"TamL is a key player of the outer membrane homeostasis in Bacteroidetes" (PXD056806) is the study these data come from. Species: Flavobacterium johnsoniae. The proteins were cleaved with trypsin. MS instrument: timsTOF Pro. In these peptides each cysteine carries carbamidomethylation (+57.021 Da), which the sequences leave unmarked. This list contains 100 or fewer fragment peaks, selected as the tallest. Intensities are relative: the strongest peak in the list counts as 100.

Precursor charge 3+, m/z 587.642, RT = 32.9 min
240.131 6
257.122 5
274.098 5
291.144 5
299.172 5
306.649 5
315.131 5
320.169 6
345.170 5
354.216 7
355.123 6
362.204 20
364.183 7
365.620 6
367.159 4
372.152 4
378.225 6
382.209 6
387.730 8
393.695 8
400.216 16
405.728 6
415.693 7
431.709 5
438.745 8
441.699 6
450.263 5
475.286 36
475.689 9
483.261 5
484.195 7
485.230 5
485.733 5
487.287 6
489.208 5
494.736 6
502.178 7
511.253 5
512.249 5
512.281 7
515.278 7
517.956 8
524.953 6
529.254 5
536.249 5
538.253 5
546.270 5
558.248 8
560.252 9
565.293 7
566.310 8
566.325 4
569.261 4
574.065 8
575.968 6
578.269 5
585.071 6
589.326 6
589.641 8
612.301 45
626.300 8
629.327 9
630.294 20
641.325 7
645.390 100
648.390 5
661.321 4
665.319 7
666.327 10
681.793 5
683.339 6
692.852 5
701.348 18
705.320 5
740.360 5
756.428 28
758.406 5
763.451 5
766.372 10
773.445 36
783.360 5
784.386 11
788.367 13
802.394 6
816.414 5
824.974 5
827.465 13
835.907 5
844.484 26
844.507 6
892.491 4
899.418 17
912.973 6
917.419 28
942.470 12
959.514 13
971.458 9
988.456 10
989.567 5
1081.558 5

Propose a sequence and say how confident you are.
{"EAKAETATDAQGLLSQK": 0.99}

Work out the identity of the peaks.
- int AQG, 257.12
- int QGL, 299.17
- b(6)-H2O++, 306.65
- int DAQ, 315.13
- y(3)-NH3, 345.17
- y(3), 362.20
- int DAQG, 372.15
- y(7)-H2O++, 378.23
- b(4)-H2O, 382.21
- b(4), 400.22
- y(4), 475.29
- b(10)-H2O++, 485.73
- b(10)++, 494.74
- b(5)-H2O, 511.25
- b(5), 529.25
- y(11)++, 566.31
- b(12)-H2O++, 578.27
- b(6)-H2O, 612.30
- y(6), 645.39
- b(7)-H2O, 683.34
- b(7), 701.35
- y(7)-NH3, 756.43
- y(7), 773.45
- b(8)-H2O, 784.39
- b(8), 802.39
- y(8)-NH3, 827.47
- y(8), 844.48
- b(9)-H2O, 899.42
- b(9), 917.42
- y(9), 959.51
- b(10), 988.46